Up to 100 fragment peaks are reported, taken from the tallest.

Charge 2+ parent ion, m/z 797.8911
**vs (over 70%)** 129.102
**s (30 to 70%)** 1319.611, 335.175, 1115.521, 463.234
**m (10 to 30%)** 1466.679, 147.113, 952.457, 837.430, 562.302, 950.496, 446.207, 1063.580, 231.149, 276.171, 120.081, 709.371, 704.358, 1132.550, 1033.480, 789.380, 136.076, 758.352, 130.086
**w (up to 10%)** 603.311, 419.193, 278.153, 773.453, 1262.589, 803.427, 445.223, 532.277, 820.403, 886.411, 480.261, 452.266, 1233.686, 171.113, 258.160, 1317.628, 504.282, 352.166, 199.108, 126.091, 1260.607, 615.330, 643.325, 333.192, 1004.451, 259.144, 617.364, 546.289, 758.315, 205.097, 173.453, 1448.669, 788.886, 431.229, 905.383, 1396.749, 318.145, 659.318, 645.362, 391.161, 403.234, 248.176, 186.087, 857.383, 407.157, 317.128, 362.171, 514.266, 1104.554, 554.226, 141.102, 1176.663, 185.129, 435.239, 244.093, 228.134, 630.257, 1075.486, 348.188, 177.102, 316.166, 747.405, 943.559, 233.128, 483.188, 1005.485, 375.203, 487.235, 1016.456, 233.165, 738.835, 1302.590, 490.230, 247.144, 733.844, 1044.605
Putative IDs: {"KFGFYDQFVQGMK": 0.99}
Mods: none
Elemental formula: C76H107N17O19S
Monoisotopic mass: 1593.7650 Da
Bond coverage: 12 of 12
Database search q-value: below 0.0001
Source protein: Formate dehydrogenase, catalytic subunit alpha FdhA (fdhA3, A0AA86AQU3)
Location: 557-569
Neutral mass: 1593.768 Da
Residues whose order the peaks leave open: none
Fragment annotation:
- 129.10: y1-H2O
- 1319.61: y11
- 335.18: y3
- 1115.52: y9
- 463.23: y4
- 1466.68: y12
- 147.11: y1
- 952.46: y8
- 837.43: y7
- 562.30: y5
- 446.21: y4-NH3
- 276.17: b2
- 120.08: immonium F
- 709.37: y6
- 1132.55: b9
- 1033.48: b8
- 789.38: precursor-NH3^2
- 136.08: immonium Y
- 758.35: b6
- 130.09: y1-NH3
- 278.15: y2
- 1262.59: y10
- 445.22: y4-H2O
- 820.40: y7-NH3
- 886.41: b7
- 480.26: b4
- 452.27: a4
- 258.16: b2-H2O
- 1317.63: b11
- 352.17: internal FGF
- 1260.61: b10
- 615.33: a5
- 643.33: b5
- 333.19: b3
- 259.14: b2-NH3
- 205.10: internal FG
- 1448.67: b12
- 788.89: precursor-H2O^2
- 318.15: y3-NH3
- 659.32: b11^2
- 391.16: internal DQF
- 248.18: a2
- 186.09: internal QG
- 407.16: internal YDQ
- 317.13: internal QGM
- 1104.55: a9
- 554.23: internal FYDQ
- 244.09: internal DQ
- 228.13: internal VQ
- 177.10: internal FG-CO
- 316.17: b3-NH3
- 483.19: internal GFYD
- 1005.49: a8
- 375.20: internal QFV
- 1016.46: b8-NH3
- 1302.59: y11-NH3
- 490.23: internal DQFV
- 247.14: internal FV
- 733.84: y12^2

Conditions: Species in the dataset: Sulfurospirillum multivorans and Sulfurospirillum cavolei NBRC 109482. Conditions of this sample: material: cells; extract: crude extract, short SDS gel cleanup. Digest: trypsin. Instrument: Orbitrap Fusion, HCD.